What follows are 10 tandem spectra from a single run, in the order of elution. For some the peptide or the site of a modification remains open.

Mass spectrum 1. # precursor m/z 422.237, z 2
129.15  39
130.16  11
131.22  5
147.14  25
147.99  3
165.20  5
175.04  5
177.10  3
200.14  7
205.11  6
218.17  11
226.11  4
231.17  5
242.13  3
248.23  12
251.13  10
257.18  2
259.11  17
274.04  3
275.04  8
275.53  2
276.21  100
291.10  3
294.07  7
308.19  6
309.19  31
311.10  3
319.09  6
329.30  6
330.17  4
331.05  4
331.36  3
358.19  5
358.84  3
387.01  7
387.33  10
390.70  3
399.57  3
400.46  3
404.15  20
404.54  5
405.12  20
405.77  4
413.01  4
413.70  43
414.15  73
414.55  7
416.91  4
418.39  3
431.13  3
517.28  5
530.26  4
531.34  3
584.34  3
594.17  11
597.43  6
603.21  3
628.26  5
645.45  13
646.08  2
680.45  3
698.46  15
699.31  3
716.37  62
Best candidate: not identified
Neutral mass: 842.459 Da

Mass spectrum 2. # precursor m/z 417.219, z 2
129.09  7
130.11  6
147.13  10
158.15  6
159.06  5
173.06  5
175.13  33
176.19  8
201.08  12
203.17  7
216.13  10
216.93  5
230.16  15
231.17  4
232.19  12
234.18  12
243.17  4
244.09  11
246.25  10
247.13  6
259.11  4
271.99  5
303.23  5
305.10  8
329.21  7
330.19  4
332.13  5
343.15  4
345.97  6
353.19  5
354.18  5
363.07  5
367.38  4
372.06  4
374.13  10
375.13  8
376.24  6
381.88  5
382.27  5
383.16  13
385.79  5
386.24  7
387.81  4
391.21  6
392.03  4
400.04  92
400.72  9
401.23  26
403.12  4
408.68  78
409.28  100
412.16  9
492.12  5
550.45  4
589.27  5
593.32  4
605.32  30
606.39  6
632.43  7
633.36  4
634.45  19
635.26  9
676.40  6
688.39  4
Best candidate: unidentified
Neutral mass: 832.423 Da

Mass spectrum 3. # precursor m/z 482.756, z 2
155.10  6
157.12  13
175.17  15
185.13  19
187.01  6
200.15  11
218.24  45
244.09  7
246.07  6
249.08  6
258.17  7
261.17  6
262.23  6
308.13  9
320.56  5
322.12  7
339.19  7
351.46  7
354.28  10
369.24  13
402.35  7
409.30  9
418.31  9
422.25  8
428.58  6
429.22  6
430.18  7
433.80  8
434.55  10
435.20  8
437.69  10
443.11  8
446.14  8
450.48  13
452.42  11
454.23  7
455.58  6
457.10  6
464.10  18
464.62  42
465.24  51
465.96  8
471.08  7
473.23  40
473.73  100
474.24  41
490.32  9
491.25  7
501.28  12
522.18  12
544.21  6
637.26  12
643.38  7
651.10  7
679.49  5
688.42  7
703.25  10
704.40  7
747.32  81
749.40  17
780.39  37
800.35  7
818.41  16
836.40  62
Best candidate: unassigned
Neutral mass: 963.497 Da

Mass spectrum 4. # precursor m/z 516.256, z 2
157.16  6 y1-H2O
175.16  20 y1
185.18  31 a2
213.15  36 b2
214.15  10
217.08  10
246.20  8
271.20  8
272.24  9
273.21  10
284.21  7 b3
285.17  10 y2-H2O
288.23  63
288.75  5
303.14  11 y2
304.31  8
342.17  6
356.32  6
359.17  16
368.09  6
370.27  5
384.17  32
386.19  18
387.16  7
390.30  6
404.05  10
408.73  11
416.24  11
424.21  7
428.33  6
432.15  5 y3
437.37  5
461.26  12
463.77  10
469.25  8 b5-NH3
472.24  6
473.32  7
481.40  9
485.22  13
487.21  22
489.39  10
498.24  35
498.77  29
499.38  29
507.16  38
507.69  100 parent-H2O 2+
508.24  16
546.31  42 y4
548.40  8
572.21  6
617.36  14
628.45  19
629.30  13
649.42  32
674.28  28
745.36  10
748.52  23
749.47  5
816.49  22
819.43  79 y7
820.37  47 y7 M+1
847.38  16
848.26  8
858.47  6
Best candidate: IVADSNEQR, probability 80%; else anything else, probability 20%
Neutral mass: 1030.497 Da

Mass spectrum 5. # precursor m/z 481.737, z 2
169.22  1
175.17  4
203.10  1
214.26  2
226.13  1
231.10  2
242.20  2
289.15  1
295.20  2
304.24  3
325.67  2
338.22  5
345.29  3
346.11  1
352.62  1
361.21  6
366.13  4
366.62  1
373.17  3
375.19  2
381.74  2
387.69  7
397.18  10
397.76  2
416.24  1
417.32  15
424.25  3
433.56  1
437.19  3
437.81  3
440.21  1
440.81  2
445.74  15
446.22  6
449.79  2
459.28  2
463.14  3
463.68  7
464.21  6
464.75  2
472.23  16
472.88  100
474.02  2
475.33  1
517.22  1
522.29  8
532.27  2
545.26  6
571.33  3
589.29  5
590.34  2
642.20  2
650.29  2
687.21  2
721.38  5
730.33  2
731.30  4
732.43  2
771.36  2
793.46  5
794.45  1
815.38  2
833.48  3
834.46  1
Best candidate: unassigned
Neutral mass: 961.459 Da

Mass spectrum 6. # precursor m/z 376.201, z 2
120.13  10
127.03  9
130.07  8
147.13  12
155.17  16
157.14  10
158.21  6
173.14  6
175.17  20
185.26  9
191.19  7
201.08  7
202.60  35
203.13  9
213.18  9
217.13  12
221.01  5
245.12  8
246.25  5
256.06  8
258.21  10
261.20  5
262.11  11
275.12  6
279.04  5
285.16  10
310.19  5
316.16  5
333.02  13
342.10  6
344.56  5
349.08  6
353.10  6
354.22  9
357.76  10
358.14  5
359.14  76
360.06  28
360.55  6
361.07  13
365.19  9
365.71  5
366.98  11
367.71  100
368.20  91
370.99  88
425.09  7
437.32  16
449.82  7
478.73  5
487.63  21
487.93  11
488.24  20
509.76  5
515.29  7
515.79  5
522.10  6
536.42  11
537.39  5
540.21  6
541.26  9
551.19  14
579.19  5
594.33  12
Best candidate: no confident match
Neutral mass: 750.387 Da

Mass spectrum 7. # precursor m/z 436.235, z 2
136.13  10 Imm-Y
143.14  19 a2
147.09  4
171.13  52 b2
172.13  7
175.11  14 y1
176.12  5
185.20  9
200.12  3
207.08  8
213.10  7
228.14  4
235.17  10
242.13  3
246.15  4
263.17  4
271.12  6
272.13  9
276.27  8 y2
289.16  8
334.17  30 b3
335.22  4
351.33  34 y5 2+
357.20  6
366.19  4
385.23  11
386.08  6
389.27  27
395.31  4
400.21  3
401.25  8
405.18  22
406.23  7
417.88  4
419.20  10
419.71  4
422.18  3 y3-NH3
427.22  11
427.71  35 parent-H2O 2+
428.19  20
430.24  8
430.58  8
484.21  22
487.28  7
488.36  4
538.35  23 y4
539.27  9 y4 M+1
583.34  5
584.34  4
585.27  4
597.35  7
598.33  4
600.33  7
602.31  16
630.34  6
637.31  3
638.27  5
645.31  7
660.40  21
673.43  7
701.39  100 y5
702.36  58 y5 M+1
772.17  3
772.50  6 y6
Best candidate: VAYVYTR, probability 65%; else anything else, probability 35%
Neutral mass: 870.455 Da

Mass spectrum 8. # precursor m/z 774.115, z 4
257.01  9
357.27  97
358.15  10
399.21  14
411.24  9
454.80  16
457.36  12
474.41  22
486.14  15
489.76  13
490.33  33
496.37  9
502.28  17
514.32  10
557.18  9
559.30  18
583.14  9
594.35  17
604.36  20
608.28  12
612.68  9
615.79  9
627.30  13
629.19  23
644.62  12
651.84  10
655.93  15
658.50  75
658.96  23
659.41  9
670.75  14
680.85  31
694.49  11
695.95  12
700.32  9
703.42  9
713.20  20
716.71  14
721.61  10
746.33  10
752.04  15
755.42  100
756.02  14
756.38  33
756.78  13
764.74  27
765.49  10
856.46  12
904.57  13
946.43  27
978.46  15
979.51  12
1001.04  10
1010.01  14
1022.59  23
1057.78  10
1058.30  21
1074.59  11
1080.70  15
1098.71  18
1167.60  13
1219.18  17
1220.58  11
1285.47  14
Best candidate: no confident match
Neutral mass: 3092.431 Da

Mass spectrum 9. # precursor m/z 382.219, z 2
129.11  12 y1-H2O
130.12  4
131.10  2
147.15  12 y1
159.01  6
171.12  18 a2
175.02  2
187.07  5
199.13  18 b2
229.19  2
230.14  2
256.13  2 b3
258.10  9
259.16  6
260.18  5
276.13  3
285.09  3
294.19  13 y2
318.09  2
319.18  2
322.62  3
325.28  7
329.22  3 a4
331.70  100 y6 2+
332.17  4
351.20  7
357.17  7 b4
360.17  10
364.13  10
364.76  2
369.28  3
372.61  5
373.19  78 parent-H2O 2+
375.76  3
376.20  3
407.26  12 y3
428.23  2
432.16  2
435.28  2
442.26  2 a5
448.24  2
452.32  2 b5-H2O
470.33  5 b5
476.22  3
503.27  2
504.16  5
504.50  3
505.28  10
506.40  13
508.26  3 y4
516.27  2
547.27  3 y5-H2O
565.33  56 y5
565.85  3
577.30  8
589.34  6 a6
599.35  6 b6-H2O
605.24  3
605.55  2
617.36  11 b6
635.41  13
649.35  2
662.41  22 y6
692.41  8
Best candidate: TPGTLFK, probability 90%
Formula: C36H58N8O10; Neutral mass: 762.423 Da

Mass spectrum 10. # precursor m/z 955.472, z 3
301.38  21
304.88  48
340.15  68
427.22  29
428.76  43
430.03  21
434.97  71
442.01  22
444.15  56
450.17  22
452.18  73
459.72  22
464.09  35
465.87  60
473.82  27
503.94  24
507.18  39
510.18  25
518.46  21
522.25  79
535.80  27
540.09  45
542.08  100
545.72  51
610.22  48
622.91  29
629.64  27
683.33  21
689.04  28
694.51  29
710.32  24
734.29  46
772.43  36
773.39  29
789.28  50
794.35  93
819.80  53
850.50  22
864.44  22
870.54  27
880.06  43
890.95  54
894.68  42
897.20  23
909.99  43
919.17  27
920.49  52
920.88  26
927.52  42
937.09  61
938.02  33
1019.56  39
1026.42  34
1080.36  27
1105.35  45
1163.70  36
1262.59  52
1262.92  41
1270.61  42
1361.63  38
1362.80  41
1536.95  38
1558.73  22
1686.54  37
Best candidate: no reliable match
Neutral mass: 2863.394 Da

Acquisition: The sample was taken from Prymnesium parvum. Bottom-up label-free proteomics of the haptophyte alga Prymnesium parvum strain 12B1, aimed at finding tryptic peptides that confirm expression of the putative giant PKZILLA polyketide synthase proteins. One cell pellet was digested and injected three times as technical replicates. The sample: strain: 12B1; material: lyophilized cell pellet; extract: tryptic peptides (urea/SDS lysate). The proteins were cleaved with trypsin. For these measurements the instrument was Orbitrap Fusion and fragmentation was done by CID. Fragment m/z values are accurate only to about 0.5.